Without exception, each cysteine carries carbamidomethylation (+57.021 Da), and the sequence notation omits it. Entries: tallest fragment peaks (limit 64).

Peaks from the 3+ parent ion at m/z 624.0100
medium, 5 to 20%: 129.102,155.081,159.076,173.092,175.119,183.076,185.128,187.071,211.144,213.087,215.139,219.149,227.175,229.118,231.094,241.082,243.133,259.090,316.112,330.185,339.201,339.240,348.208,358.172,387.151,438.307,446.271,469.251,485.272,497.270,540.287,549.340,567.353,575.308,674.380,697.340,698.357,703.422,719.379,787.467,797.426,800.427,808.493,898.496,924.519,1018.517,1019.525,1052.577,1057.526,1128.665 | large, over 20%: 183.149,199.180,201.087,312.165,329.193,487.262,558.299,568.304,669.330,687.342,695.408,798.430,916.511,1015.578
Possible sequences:
1. Q[Deamidated]FVPIKVEQIEAGTPGR | 50%
2. QFVPIKVEQIEAGTPGR isolated at M+1 | 40%
The extra dalton could be deamidation or an isotope peak.
Source protein: Thioredoxin reductase 1, cytoplasmic (TXNRD1, Q16881) | Taxon: Homo sapiens | Precursor neutral mass: 1869.008 Da
Fragment annotation, assuming the first:
175.119  y1
312.165  y3-NH3
329.193  y3
339.240  int PIK
358.172  b3-H2O
438.307  int VPIK
469.251  y5-H2O
485.272  int KVEQ
487.262  y5
540.287  y6-H2O
558.299  y6
567.353  int PIKVE
669.330  y7-H2O
687.342  y7
695.408  int PIKVEQ
800.427  y8
924.519  b8-H2O
1052.577  b9-H2O
1057.526  y10

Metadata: Source organism: Homo sapiens. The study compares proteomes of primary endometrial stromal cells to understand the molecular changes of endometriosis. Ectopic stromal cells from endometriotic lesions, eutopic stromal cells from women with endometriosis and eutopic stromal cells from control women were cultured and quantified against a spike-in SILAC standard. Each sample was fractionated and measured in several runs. Recorded for this sample: material: eutopic endometrial stromal cells; method: SILAC spike-in standard, Q Exactive LC-MS/MS. The sample was digested using trypsin. Ion dissociation was performed by HCD.